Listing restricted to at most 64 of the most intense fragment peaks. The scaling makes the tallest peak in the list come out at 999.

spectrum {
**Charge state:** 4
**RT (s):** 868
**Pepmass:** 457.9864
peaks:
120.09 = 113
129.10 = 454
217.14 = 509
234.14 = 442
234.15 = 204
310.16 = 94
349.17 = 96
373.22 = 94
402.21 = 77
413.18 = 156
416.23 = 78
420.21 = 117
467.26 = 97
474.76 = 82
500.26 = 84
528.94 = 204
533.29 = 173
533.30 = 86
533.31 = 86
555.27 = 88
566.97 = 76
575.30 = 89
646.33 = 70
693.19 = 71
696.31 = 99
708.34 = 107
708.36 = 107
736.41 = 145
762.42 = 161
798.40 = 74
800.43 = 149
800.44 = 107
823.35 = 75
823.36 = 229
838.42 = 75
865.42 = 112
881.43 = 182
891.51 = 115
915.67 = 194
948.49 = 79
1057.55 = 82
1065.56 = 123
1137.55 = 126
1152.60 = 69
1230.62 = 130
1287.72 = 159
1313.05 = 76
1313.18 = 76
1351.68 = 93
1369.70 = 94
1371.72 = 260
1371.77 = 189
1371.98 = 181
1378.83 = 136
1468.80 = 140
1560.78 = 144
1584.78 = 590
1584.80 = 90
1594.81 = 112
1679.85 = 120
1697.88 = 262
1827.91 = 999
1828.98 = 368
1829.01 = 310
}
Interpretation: MLDVKFM(+15.99)ADTKIADSK, probability 70% / M(+15.99)LDVKFMADTKIADSK, probability 25%
The fragments leave the site open.
Organism: Homo sapiens
Observed mass: 1827.916 Da
Assignments for the leading candidate:
* 234.14 = y(2) +SK
* 349.17 = y(3) +D
* 420.21 = y(4) +A
* 533.29 = y(5) +I
* 762.42 = y(7) +TK
* 948.49 = y(9) +AD
* 474.76 = y(9)^2
* 1584.80 = y(14)
* 528.94 = y(14)^3
* 1697.88 = y(15) +L
* 881.43 = b(7)
* 798.40 = b(14)^2
* 129.10 = y(1)-18
* 1679.85 = y(15)-18
* 217.14 = a(2)

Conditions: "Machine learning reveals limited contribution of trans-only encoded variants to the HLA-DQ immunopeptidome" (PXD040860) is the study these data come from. The sample derives from Homo sapiens. Conditions of this sample: run type: fraction series; material: HLA-homozygous B lymphoblastoid cells; medium: RPMI with 15% fetal bovine serum and sodium pyruvate; extract: HLA-DQ-bound peptides (SPVL3 antibody affinity eluate); fraction: RP-HPLC fraction 21. There was no protease digestion in this experiment. Instrument for these spectra: TripleTOF 5600.